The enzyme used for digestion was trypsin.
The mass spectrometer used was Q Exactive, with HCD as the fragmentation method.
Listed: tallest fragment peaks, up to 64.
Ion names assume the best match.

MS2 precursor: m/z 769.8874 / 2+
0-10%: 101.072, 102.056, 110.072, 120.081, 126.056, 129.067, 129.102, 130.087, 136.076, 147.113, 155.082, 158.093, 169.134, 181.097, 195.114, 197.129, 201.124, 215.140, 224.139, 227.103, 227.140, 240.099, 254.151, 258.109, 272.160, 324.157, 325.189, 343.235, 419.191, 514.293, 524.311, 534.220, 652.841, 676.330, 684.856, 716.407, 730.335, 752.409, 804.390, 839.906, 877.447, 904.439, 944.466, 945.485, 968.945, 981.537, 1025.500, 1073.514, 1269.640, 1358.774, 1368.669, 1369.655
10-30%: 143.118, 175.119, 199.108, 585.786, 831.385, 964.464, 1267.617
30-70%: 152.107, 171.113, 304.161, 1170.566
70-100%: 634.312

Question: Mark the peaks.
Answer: {"y1": 175.119, "y2": 304.161, "y3": 419.191, "y4": 534.220, "y5": 730.335, "y6": 831.385, "y7": 944.466, "y8": 1073.514, "y9": 1170.566, "y9 2+": 585.786, "y10": 1267.617, "y10 2+": 634.312, "y11": 1368.669, "b2": 171.113, "b3": 272.160, "y1-NH3": 158.093, "b3-H2O": 254.151, "a2": 143.118, "internal-TP-H2O": 181.097, "internal-PP": 195.114, "internal-LT-H2O": 197.129, "internal-TP": 199.108, "internal-VT": 201.124, "internal-LT": 215.140, "internal-PE": 227.103, "internal-PPE": 324.157, "imm E": 102.056}

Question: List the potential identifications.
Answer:
* AVTPPELTK[Crotonyl]DDER [0.90]